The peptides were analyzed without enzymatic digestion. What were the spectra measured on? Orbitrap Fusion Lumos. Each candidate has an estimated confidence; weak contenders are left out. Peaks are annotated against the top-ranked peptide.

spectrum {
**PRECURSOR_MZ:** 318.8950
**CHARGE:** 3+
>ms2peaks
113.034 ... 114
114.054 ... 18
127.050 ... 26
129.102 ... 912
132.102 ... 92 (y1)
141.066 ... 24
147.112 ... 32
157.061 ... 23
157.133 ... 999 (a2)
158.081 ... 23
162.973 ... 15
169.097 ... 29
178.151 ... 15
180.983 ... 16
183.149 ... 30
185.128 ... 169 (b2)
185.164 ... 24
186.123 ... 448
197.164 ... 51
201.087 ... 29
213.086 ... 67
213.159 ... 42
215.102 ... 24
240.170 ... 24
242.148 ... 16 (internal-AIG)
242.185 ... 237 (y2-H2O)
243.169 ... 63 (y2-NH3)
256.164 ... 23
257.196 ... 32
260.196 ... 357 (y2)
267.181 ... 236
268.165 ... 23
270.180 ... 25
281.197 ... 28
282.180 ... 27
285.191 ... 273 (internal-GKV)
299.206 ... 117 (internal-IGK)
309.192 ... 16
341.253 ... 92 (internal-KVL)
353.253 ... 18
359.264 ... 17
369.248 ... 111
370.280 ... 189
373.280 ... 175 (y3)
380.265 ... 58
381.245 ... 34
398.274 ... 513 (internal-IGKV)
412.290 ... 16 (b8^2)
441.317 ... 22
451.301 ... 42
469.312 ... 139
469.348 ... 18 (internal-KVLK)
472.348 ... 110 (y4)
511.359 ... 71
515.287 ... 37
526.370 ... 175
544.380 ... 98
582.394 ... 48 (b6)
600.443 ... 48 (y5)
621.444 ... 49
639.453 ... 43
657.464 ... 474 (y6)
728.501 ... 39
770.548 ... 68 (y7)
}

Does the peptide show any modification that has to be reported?
The answer is no.

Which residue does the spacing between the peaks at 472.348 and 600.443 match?
Delta = 128.095; match: lysine (K) (residue mass 128.095).

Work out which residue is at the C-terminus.
Leucine or isoleucine, written L/I.

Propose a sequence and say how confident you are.
IAIGKVLKL
Probability: 0.99
Other candidates: none in contention

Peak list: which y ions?
y1, y2, y3, y4, y5, y6 and y7.

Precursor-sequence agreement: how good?
The calculated m/z comes out at 318.8952, for an error of -0.6 ppm.

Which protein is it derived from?
Eukaryotic peptide chain release factor GTP-binding subunit ERF3B (GSPT2, Q8IYD1, Homo sapiens), residues 615 to 623; the same sequence is also encoded elsewhere (other genes: 1).

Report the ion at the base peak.
m/z 157.133 is identified as a2, representing the first 2 residues (IA), charge 1+, minus CO.